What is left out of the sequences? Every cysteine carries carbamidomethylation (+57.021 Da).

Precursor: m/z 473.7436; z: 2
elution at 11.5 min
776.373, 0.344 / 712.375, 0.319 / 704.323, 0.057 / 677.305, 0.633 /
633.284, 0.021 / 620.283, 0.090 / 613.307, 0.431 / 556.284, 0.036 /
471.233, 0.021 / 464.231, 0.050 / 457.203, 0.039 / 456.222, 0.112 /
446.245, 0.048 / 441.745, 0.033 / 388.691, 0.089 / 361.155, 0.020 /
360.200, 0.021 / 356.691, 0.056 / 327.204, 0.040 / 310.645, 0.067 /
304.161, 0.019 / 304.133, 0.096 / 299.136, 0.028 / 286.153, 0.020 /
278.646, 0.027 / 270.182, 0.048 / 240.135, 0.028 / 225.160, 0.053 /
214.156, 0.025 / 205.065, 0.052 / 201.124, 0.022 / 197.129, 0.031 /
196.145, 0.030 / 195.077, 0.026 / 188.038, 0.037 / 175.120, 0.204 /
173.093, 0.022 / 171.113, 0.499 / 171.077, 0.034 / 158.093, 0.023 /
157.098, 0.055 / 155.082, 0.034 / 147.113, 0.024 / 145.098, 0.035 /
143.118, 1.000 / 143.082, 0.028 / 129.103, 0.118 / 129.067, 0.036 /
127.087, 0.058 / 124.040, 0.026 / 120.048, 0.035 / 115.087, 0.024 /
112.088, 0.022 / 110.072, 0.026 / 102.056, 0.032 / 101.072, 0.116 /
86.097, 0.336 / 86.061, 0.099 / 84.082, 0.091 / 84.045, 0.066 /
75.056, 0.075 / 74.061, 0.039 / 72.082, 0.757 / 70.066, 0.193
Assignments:
175.12  y(1) +R
360.20  y(3) +GQ
620.28  y(5) +M(+15.99)P(+15.99)
310.65  y(5)++
677.31  y(6) +G
776.37  y(7) +V
388.69  y(7)++
171.11  b(2) +GI
270.18  b(3) +V
327.20  b(4) +G
158.09  y(1)-NH3
286.15  y(2)-NH3
556.28  y(5)-CH4SO
278.65  y(5)-CH4SO++
613.31  y(6)-CH4SO
712.38  y(7)-CH4SO
356.69  y(7)-CH4SO++
143.12  a(2)
441.75  prec-CH4SO++
129.10  internal-VG-CO
143.08  internal-P(+15.99)G-CO
157.10  internal-VG
171.08  internal-P(+15.99)G
205.07  internal-GM(+15.99)
299.14  internal-P(+15.99)GQ
304.13  internal-VGM(+15.99)
70.07  immonium P
72.08  immonium V
84.05  immonium Q-NH3
86.10  immonium L/I
101.07  immonium Q
112.09  immonium R-NH3
Proposed peptides:
1. GIVGM(+15.99)P(+15.99)GQR 0.90
Intensity explained: 82% | Measured neutral mass: 945.473 Da

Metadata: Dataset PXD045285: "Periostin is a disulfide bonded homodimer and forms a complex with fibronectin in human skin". In terms of species, the sample is from Homo sapiens. The enzyme used for digestion was trypsin. Fragmentation by HCD; spectra measured on Orbitrap Eclipse.